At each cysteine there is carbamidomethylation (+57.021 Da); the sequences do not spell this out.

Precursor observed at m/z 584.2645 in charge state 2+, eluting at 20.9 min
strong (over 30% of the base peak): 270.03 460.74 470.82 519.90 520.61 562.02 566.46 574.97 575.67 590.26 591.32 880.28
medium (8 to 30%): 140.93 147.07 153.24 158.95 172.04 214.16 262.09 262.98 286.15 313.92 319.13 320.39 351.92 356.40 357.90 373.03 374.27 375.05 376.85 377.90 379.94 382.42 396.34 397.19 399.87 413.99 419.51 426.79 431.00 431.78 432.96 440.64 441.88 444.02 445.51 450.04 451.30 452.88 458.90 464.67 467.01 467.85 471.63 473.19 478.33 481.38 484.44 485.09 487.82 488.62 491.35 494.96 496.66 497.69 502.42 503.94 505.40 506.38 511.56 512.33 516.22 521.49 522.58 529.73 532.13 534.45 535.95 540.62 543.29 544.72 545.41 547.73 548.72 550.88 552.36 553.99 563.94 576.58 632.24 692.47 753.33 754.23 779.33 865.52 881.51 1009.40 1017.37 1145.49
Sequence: GTETM(ox)EQIDK, very strong
Modifications: oxidation on M5
Chemical formula: C46H78N12O21S
Mass error: +1.7 ppm
Cleavages seen: 7 of 9
Peak assignments:
- 140.93: b2-H2O
- 147.07: y1
- 158.95: b2
- 262.09: y2
- 270.03: b3-H2O
- 375.05: y3
- 505.40: y8++
- 574.97: parent-H2O++
- 632.24: y5
- 779.33: y6
- 880.28: y7
- 1009.40: y8

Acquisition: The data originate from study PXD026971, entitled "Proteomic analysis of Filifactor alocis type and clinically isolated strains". The origin of the sample is Filifactor alocis. The sample: material: cells; medium: fastidious anaerobe agar; time: 3 days; extract: tryptic digest (PreOmics iST). enzyme=trypsin. The instrument was Orbitrap Fusion, and the fragmentation method was HCD. MS2 resolution: low (0.5 m/z tolerance).